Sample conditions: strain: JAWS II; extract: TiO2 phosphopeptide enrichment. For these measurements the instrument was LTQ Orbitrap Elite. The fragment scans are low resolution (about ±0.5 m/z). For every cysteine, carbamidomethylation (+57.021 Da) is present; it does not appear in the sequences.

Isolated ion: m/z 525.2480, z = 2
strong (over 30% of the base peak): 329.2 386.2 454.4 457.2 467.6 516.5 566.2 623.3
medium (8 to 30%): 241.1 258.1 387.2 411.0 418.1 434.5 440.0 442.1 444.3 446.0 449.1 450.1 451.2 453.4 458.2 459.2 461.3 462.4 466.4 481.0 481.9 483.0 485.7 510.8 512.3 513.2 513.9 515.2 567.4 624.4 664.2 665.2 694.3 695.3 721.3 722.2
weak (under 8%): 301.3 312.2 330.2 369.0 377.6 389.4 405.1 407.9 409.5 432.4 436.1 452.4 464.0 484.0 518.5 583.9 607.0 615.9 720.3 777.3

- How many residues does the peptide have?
  Peptide length = 9 residues.

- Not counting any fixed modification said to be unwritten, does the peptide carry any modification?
  Yes. To report: phosphorylation on S5.

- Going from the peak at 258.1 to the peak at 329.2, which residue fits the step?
  The difference is 71.1, which corresponds to alanine (A), residue mass 71.0.

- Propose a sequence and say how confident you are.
  TRAPS[+79.9663]PQGR (0.99)

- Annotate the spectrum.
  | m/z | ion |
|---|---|
| 241.1 | b2-NH3 |
| 258.1 | b2 |
| 301.3 | a3 |
| 312.2 | b3-NH3 |
| 329.2 | b3 |
| 389.4 | b8-H3PO4++ |
| 457.2 | y4 |
| 458.2 | y4 13C |
| 516.5 | prec-H2O++ |
| 623.3 | y6-H3PO4 |
| 624.4 | y6-H3PO4 13C |
| 694.3 | y7-H3PO4 |
| 695.3 | y7-H3PO4 13C |
| 720.3 | b7-H3PO4 |
| 721.3 | y6 |
| 722.2 | y6 13C |
| 777.3 | b8-H3PO4 |

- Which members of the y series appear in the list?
  y4 and y6.

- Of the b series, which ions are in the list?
  b2 and b3.

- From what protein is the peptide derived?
  Ubiquitin carboxyl-terminal hydrolase MINDY-1 (Mindy1, Q76LS9), residues 436 to 444.

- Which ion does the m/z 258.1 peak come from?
  m/z 258.1 is assigned as b2, that is, the first 2 residues (TR), charge 1+.